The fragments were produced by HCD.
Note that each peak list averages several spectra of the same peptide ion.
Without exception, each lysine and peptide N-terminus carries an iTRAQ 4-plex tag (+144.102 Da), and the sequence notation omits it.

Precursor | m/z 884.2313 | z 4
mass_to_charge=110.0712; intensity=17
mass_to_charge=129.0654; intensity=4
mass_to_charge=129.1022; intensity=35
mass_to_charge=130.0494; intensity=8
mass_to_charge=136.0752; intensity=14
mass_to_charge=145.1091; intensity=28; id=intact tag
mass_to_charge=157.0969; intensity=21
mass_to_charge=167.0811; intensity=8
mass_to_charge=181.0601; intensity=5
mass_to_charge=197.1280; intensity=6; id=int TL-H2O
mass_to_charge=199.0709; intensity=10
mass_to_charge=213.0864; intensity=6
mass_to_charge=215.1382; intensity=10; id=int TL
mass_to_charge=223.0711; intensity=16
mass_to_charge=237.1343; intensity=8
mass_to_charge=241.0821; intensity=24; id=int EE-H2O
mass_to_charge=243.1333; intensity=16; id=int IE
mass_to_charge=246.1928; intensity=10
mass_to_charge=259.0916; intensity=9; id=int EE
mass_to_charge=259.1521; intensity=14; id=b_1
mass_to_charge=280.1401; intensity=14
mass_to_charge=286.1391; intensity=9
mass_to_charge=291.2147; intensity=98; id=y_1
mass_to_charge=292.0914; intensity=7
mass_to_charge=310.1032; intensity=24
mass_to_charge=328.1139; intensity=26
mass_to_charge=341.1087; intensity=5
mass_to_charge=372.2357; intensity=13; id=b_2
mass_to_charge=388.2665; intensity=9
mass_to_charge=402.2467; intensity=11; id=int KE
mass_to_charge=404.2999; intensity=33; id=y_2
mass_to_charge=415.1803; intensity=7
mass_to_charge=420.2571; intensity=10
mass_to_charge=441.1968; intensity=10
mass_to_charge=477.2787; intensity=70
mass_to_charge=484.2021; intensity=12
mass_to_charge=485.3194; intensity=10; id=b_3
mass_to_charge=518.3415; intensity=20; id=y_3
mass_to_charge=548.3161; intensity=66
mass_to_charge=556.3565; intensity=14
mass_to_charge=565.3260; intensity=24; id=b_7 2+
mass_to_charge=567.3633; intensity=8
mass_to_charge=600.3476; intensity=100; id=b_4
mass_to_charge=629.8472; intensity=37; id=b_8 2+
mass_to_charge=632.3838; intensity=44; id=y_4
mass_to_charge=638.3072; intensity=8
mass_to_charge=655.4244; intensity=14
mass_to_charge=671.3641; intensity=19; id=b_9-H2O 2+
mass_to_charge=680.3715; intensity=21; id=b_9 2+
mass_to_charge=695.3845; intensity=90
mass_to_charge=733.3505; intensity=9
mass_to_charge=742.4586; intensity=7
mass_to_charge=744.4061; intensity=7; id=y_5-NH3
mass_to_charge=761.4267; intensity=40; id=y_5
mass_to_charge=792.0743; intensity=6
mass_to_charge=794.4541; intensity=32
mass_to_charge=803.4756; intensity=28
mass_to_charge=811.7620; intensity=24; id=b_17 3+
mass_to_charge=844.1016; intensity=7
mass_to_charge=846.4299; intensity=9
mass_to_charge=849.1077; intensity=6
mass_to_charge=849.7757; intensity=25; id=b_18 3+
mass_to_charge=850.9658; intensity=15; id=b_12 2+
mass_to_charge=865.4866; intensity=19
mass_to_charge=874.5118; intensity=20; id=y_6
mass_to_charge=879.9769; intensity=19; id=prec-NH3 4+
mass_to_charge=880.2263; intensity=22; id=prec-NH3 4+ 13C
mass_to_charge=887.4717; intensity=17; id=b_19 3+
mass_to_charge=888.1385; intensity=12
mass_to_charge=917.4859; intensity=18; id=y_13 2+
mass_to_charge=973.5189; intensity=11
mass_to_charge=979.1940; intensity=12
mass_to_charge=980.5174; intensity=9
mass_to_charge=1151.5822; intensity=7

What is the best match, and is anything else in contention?
NILDQKEETLIDTKEDDNLIENNIK
Conf.: confident, 99%

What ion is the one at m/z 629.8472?
m/z 629.8472 is assigned as b_8 2+, that is, the first 8 residues (NILDQKEE), charge 2+.